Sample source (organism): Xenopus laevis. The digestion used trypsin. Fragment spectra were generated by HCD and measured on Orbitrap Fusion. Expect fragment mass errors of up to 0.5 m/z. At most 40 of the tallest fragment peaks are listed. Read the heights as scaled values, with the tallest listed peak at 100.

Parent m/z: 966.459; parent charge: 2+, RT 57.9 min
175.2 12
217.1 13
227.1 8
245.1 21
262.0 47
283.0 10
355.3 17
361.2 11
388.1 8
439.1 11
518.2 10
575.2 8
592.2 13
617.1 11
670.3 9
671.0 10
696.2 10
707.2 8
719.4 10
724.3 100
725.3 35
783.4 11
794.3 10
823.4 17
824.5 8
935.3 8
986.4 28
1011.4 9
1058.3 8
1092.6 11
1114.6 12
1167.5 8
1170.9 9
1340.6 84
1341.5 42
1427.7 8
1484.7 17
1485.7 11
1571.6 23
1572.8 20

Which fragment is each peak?
724.3 y6, 1340.6 y11, 262.0 b2, 1341.5 y11+i, 725.3 y6+i, 986.4 y8, 1571.6 y14, 245.1 b2-NH3, 1572.8 y14+i, 1484.7 y13, 823.4 y7, 592.2 b6, 1114.6 y9, 175.2 y1, 361.2 b3, 1485.7 y13+i, 671.0 y11(2+), 575.2 b6-NH3, 1427.7 y12, 824.5 y7+i, 707.2 y6-NH3

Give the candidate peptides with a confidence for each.
1) FNVSGSPEQYVPYSTTR, probability 0.99

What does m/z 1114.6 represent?
The identity of the m/z 1114.6 peak is y9: the last 9 residues (QYVPYSTTR), charge 1+.

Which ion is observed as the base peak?
That's y6 at m/z 724.3, in other words the last 6 residues (PYSTTR), charge 1+.